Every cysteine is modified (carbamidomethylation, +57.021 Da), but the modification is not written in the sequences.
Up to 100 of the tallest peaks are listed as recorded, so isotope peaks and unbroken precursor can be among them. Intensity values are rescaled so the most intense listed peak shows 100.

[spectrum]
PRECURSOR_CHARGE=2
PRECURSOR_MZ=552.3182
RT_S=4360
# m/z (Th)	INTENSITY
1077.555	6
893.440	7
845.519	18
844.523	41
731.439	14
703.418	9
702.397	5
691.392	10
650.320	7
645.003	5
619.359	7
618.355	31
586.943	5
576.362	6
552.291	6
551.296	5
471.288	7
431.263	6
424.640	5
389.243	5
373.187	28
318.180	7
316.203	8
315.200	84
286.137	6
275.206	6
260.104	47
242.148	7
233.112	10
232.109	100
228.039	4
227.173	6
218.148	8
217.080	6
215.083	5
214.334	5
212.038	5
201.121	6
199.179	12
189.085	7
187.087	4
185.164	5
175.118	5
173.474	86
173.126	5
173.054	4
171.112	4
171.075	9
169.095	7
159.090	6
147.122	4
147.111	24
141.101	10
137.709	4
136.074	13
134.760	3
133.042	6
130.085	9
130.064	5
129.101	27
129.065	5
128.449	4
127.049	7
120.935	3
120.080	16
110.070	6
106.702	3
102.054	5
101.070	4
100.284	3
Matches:
1. CVLIFGVPAK, probability 0.99
Elemental formula: C52H86N12O12S | Precursor mass error: +0.9 ppm | Explained intensity: 62% | Backbone bonds with an ion: 7 of 9 | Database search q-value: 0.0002
Explained peaks:
a2	232.11
y3	315.20
b2	260.10
y8	844.52
y6	618.36
b3	373.19
y1-H2O	129.10
y1	147.11
y8 iso1	845.52
imm F	120.08
y7	731.44
int LI-CO	199.18
int PA-CO	141.10
a2 iso1	233.11
y1-NH3	130.09
y2	218.15
y3 iso1	316.20
y6 iso1	619.36
y5	471.29
int IFG	318.18
int PA	169.10
int LI	227.17
int LIFG	431.26
y2-NH3	201.12
a1	133.04

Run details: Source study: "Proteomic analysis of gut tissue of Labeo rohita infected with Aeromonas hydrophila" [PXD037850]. The specimen is from Labeo rohita. Conditions of this sample: material: intestine tissue; treatment: vehicle (PBS injection); time: 48 hours post infection. The proteins underwent trypsin digestion. For these measurements the instrument was Orbitrap Fusion and fragmentation was done by HCD.